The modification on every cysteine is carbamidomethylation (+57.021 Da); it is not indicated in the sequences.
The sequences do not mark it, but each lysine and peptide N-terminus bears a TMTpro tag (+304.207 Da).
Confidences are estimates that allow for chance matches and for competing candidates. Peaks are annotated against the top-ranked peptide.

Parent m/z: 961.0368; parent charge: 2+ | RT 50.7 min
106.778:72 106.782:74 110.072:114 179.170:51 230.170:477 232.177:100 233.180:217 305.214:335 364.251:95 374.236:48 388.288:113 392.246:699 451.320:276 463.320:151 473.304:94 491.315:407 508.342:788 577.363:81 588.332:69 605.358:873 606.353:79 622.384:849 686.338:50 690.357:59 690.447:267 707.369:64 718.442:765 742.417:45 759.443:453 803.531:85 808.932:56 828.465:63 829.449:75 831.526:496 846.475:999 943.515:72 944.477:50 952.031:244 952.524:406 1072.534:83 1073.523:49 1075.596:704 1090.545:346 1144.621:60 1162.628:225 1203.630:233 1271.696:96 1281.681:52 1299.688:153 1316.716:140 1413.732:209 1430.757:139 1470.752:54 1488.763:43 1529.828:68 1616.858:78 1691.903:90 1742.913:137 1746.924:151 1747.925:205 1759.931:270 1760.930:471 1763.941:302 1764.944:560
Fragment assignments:
- 451.32: y1+ +K
- 508.34: y2+ +G
- 622.38: y3+ +N
- 759.44: y4+ +H
- 846.48: y5+ +S
- 1090.55: y7+ +ED
- 1203.63: y8+ +L
- 1316.72: y9+ +L
- 1430.76: y10+ +N
- 1529.83: y11+ +V
- 392.25: b1+ +S
- 491.32: b2+ +V
- 605.36: b3+ +N
- 718.44: b4+ +L
- 831.53: b5+ +L
- 1075.60: b7+ +ED
- 1162.63: b8+ +S
- 1299.69: b9+ +H
- 1413.73: b10+ +N
- 707.37: b10++
- 1470.75: b11+ +G
- 742.42: y4-NH3+
- 828.47: y5-H2O+
- 829.45: y5-NH3+
- 944.48: y6-NH3+
- 1072.53: y7-H2O+
- 1073.52: y7-NH3+
- 473.30: b2-H2O+
- 588.33: b3-NH3+
- 1144.62: b8-H2O+
- 1281.68: b9-H2O+
- 364.25: a1+
- 463.32: a2+
- 577.36: a3+
- 690.45: a4+
- 803.53: a5+
- 1271.70: a9+
- 952.03: prec-H2O++
- 952.52: prec-NH3++
- 110.07: imm(H)
- 305.21: whole tag
Peptide call: SVNLLEDSHNGK 99%
Molecular formula: C70[13C]14H139N19[15N]4O27; Monoisotopic mass: 1920.0562 Da; Matched intensity: 75%; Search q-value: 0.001; Protein match: Hemagglutinin (HA, A0A344X7P5); Position in protein: 47-58; Protein's organism: Influenza A; Observed mass: 1920.059 Da; Stretches of unproven order: E6-D7

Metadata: Sample conditions: organism: Homo sapiens; influenza A virus; strain: A549; material: cells; fraction: F14. Proteolytic enzyme: trypsin. Acquired with HCD fragmentation.